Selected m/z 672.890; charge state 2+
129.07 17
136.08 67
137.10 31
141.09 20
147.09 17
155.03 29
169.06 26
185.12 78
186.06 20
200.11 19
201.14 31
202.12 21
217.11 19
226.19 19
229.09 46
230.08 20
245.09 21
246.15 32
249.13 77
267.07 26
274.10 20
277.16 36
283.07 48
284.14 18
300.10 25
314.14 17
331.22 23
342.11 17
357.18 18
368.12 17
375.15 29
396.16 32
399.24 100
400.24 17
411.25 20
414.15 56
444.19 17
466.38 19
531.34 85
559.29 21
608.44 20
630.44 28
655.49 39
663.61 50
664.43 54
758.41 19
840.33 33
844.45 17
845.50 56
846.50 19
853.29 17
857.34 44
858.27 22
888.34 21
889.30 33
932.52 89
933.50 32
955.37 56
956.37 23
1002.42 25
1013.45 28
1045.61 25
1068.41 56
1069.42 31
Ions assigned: 185.12 y1, 531.34 y4, 630.44 y5, 758.41 y6, 845.50 y7, 932.52 y8, 1045.61 y9, 300.10 b3, 169.06 b2-NH3, 283.07 b3-NH3, 396.16 b4-NH3, 663.61 p-H2O 2+, 846.50 y7 iso1, 933.50 y8 iso1
Peptide candidates:
#1 QGNLSSQVPLK[+8.0142]R[+10.0083], high
PTMs: a heavy SILAC label on K11 and a heavy SILAC label on R12 | Formula: C44[13C]12H99N13[15N]6O18 | Theoretical neutral mass: 1343.7640 Da | Intensity explained: 29% | Bonds covered: 7 of 11 | Protein's organism: Homo sapiens

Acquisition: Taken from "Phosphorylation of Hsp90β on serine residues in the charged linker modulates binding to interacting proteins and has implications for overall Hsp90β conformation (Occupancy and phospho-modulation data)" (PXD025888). The material is from Homo sapiens. MS/MS acquired on Orbitrap Fusion. Expect fragment mass errors of up to 0.5 m/z.